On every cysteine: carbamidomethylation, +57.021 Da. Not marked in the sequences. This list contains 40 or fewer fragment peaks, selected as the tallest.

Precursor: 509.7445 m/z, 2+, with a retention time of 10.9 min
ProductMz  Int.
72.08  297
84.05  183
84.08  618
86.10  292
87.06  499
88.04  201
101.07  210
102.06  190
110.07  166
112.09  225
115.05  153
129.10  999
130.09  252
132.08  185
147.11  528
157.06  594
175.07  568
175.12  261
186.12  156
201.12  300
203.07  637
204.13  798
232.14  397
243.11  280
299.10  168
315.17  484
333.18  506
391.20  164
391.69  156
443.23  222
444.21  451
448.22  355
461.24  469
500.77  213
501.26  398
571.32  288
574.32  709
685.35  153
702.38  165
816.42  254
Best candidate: SDNQLQEGK (confidence 99%)
Molecular formula: C40H67N13O18
Calculated mass: 1017.4727 Da
Share of listed intensity explained: 71%
Cleavages seen: 7 of 8
Protein: Transgelin-2 (TAGLN2, P37802)
Protein positions: 163-171
Specificity: one end was not made by the enzyme
Explained peaks: imm E-H2O = 84.05; imm K-NH3 = 84.08; imm L/I = 86.10; imm N = 87.06; imm D = 88.04; imm Q = 101.07; imm E = 102.06; y1-H2O = 129.10; y1-NH3 = 130.09; y1 = 147.11; a2 = 175.07; y2-H2O = 186.12; b2 = 203.07; y2 = 204.13; NQ internal = 243.11; b3-H2O = 299.10; y3-H2O = 315.17; y3 = 333.18; y4-H2O = 443.23; y4-NH3 = 444.21; y4 = 461.24; y5 = 574.32; y6-NH3 = 685.35; y6 = 702.38; y7 = 816.42

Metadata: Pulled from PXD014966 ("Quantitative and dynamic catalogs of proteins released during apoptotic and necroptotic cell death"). The sample analysed here came from Homo sapiens. Recorded for this sample: treatment: vehicle (DMSO); time: 7 h; method: label-free. Enzyme used for proteolysis: trypsin. Fragmentation technique: HCD.